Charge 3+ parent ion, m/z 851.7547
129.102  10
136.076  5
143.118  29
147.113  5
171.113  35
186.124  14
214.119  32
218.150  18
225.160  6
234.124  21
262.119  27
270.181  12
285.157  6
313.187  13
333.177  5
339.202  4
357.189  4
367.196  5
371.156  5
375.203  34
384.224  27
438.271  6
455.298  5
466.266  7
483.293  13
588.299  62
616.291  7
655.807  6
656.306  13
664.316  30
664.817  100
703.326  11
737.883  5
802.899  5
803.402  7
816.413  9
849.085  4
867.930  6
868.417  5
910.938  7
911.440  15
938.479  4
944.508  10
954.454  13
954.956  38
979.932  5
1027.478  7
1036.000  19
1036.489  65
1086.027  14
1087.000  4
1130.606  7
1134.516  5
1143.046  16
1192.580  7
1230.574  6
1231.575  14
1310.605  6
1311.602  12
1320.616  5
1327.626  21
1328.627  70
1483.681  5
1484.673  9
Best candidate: AVVNVYSSEMTNQSVKLDPSADAK
Assignment confidence: 99%
Chemical formula: C108H177N29O40S; Monoisotopic mass: 2552.2428 Da; Precursor mass error: -0.2 ppm; Intensity explained: 33%; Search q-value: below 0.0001; Organism: Akkermansia muciniphila
Ion assignments:
129.102  10 <y1-H2O>
136.076  5 <Imm-Y>
143.118  29 <a2>
147.113  5 <y1>
171.113  35 <b2>
186.124  14 <n/a>
214.119  32 <n/a>
218.150  18 <y2>
225.160  6 <n/a>
234.124  21 <n/a>
262.119  27 <n/a>
270.181  12 <b3>
285.157  6 <n/a>
313.187  13 <int. VVN>
333.177  5 <y3>
339.202  4 <n/a>
357.189  4 <n/a>
367.196  5 <b4-NH3>
371.156  5 <int. DPSA>
375.203  34 <n/a>
384.224  27 <b4>
438.271  6 <n/a>
455.298  5 <a5>
466.266  7 <b5-NH3>
483.293  13 <b5>
588.299  62 <y6>
616.291  7 <n/a>
655.807  6 <n/a>
656.306  13 <n/a>
664.316  30 <n/a>
664.817  100 <n/a>
703.326  11 <y7>
737.883  5 <n/a>
802.899  5 <y15++>
803.402  7 <y15++ isotope>
816.413  9 <y8>
849.085  4 <n/a>
867.930  6 <n/a>
868.417  5 <n/a>
910.938  7 <y17++>
911.440  15 <n/a>
938.479  4 <n/a>
944.508  10 <y9>
954.454  13 <y18++>
954.956  38 <n/a>
979.932  5 <n/a>
1027.478  7 <y19-NH3++>
1036.000  19 <n/a>
1036.489  65 <n/a>
1086.027  14 <n/a>
1087.000  4 <n/a>
1130.606  7 <y11>
1134.516  5 <n/a>
1143.046  16 <n/a>
1192.580  7 <n/a>
1230.574  6 <n/a>
1231.575  14 <n/a>
1310.605  6 <n/a>
1311.602  12 <n/a>
1320.616  5 <n/a>
1327.626  21 <n/a>
1328.627  70 <n/a>
1483.681  5 <n/a>
1484.673  9 <n/a>

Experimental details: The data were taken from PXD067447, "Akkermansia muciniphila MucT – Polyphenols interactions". Sample: Akkermansia muciniphila ATCC BAA-835. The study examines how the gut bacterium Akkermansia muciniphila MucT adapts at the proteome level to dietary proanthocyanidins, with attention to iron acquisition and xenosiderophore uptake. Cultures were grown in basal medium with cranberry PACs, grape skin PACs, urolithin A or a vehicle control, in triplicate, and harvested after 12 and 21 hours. Sample details: strain: MucT (ATCC BAA-835); material: cells; medium: basal medium; treatment: vehicle control; time: 21 h. Cleaved with trypsin. MS instrument: Orbitrap Exploris 480 | fragmentation: HCD.